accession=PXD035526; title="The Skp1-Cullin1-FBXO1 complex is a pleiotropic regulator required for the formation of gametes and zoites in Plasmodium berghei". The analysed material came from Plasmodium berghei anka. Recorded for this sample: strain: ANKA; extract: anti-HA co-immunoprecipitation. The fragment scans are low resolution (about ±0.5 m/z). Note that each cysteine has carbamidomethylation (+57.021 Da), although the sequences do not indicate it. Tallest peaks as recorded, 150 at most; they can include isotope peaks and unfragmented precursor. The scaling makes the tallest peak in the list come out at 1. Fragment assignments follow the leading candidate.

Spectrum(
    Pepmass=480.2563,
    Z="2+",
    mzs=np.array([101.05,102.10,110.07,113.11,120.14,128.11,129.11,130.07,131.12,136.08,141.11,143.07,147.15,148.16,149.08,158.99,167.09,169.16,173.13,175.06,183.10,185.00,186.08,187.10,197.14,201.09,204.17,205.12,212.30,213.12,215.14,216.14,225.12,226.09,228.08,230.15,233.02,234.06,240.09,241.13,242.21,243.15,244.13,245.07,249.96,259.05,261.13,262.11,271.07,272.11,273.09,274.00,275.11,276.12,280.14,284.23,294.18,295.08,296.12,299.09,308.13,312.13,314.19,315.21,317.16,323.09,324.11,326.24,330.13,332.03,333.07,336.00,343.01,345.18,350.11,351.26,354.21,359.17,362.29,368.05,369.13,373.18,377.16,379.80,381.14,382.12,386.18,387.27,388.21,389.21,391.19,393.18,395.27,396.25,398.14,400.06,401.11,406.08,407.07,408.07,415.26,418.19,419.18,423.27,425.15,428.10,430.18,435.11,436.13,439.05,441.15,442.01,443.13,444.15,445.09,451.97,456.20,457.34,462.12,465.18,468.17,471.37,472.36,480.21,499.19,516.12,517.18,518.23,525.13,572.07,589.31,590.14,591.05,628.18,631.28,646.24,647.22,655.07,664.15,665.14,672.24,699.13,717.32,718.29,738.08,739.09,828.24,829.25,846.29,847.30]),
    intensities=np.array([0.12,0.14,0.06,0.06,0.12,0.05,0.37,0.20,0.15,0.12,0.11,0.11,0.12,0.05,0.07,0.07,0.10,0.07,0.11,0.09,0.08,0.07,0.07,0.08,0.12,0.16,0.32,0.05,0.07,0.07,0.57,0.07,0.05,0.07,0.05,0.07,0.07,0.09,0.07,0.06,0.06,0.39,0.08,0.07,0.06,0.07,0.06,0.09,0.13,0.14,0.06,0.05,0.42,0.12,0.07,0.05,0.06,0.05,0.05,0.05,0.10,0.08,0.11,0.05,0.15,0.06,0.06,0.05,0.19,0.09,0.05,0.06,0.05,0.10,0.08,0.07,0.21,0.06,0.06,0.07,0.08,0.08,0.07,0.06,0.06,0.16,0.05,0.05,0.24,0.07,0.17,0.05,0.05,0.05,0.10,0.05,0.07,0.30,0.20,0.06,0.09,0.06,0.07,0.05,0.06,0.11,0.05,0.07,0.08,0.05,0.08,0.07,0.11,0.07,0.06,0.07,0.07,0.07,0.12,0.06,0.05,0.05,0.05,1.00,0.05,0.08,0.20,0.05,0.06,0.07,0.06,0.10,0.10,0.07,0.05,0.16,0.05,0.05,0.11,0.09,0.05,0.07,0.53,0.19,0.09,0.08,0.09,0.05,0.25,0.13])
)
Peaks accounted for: 147.15 y1 +K | 275.11 y2 +Q | 388.21 y3 +I | 517.18 y4 +Q(deam) | 646.24 y5 +Q(deam) | 717.32 y6 +A | 243.15 b2 +EL | 314.19 b3 +A | 443.13 b4 +Q(deam) | 129.11 y1-H2O | 225.12 b2-H2O | 425.15 b4-H2O | 215.14 a2 | 471.37 precursor-H2O++ | 389.21 y3 isotope | 518.23 y4 isotope | 647.22 y5 isotope | 718.29 y6 isotope
Candidate peptides:
1) ELAQ(deam)Q(deam)IQK, probability 0.80
2) ELAQ(deam)QIQ(deam)K, probability 0.15
These differ only in where the modification sits.
Neutral mass: 958.498 Da